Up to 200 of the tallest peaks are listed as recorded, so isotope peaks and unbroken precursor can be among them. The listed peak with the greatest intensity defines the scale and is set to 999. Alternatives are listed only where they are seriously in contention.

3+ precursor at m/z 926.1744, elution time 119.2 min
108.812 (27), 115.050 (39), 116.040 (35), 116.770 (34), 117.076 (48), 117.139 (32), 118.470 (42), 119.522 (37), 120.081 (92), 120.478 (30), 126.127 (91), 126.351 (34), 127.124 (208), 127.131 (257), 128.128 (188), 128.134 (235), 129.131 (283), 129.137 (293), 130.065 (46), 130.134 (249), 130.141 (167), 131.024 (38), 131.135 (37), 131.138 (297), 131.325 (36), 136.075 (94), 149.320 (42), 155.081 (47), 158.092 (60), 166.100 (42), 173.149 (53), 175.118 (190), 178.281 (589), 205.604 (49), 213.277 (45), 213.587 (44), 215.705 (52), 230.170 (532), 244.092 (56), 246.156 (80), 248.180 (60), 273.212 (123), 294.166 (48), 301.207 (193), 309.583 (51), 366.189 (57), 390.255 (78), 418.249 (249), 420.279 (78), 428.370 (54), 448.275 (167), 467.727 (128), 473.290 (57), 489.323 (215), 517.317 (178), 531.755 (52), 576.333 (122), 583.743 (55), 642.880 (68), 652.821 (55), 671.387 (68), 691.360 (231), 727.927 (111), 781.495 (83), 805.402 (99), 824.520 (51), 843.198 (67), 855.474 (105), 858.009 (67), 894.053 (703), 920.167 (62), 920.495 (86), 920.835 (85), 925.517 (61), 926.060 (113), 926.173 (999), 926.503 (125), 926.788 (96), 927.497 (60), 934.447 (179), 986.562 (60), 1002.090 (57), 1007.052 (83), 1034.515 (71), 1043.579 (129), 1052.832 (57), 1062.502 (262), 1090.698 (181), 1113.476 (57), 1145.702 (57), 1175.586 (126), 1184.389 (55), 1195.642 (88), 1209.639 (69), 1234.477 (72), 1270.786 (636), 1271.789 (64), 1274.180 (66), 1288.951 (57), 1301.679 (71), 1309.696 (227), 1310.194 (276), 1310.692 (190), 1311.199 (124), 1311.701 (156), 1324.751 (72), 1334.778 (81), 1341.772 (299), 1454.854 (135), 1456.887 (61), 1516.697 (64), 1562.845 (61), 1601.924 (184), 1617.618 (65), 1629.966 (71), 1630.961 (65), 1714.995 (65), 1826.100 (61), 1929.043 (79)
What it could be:
- [TMT6plex]-AFQDNEQLFLGK[TMT6plex]YLYEIAR, high, 99%
Chemical formula: C124[13C]8H200N28[15N]2O35; Monoisotopic mass: 2775.5001 Da; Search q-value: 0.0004; Protein: Albumin (ALB, P49822); Residues: 150-168; Precursor neutral mass: 2775.501 Da; Termini: one end was not made by the enzyme; Order taken from the database: K12-Y13, L14-E16
Interpreted peaks: 926.173 = precursor+++, 230.170 = cleaved tag, 1341.772 = y9, 131.138 = tag reporter, 129.137 = tag reporter, 129.131 = tag reporter, 1062.502 = b7, 127.131 = tag reporter, 130.134 = tag reporter, 128.134 = tag reporter, 691.360 = b4, 127.124 = tag reporter, 301.207 = b1, 175.118 = y1, 128.128 = tag reporter, 1601.924 = y11, 934.447 = b6, 448.275 = b2, 130.141 = tag reporter, 1454.854 = y10, 1043.579 = y15++, 1175.586 = b8, 926.503 = precursor+++ M+1, 273.212 = a1, 576.333 = b3, 727.927 = y10++, 805.402 = b5, 136.075 = Imm-Y, 120.081 = Imm-F, 126.127 = tag reporter, 920.495 = precursor-H2O+++ M+1, 920.835 = precursor-H2O+++ M+2, 1007.052 = b13++, 246.156 = y2, 420.279 = a2, 1324.751 = y9-NH3, 1034.515 = a7, 1209.639 = b16++, 671.387 = y9++, 642.880 = y8++, 858.009 = y12++, 1714.995 = y12, 920.167 = precursor-H2O+++, 158.092 = y1-NH3, 986.562 = y14++, 131.135 = tag reporter

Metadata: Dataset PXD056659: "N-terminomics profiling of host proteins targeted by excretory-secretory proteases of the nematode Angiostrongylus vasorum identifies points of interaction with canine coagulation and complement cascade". The study covers Canis lupus familiaris and Angiostrongylus vasorum. The sample: material: serum; health: healthy; tmt channels: Angiostrongylus vasorum ESP-treated and PBS control, 5 dogs each; extract: post-polymer N-terminal peptides (TAILS). Digest: trypsin. Recorded with HCD fragmentation (instrument: Orbitrap Fusion Lumos).